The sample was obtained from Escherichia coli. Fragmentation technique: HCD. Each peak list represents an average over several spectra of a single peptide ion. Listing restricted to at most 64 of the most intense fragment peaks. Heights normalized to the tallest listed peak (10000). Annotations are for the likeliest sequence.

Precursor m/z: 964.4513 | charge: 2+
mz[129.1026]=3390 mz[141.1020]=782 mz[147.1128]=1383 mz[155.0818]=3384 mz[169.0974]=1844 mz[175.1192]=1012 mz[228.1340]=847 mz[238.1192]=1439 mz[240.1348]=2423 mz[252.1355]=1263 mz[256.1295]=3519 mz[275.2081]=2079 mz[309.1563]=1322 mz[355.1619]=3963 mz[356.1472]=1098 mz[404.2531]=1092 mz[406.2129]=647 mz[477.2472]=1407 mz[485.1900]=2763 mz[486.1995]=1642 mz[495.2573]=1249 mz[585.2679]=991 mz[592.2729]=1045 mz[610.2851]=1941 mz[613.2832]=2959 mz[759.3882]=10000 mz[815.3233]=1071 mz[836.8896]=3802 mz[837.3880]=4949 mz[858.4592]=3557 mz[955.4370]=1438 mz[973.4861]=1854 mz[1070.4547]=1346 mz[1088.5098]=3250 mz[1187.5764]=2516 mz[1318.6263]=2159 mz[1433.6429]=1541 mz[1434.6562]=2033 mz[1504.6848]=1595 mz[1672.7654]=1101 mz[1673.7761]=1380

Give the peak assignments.
147.1128 [y1 +K], 275.2081 [y2 +K], 404.2531 [y3 +E], 759.3882 [y6 +PEE], 858.4592 [y7 +V], 973.4861 [y8 +D], 1088.5098 [y9 +D], 1187.5764 [y10 +V], 1318.6263 [y11 +M], 1433.6429 [y12 +D], 1504.6848 [y13 +A], 1672.7654 [y15 +PA], 836.8896 [y15^2], 155.0818 [b2 +PG], 256.1295 [b3 +T], 495.2573 [b6 +PAA], 610.2851 [b7 +D], 1070.4547 [b11], 129.1026 [y1-H2O], 238.1192 [b3-H2O], 406.2129 [b5-H2O], 477.2472 [b6-H2O], 592.2729 [b7-H2O], 228.1340 [a3], 141.1020 [internal-PA-CO], 169.0974 [internal-PA], 240.1348 [internal-PAA], 355.1619 [internal-PAAD], 356.1472 [internal-PEE], 485.1900 [internal-PEEE], 486.1995 [internal-PAADM], 585.2679 [internal-PAADMV], 613.2832 [internal-PEEEK], 837.3880 [y15^2+i], 1434.6562 [y12+i], 1673.7761 [y15+i]

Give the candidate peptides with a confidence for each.
PGTPAADMVDDVPEEEKK
Confidence in the match: very strong, 99%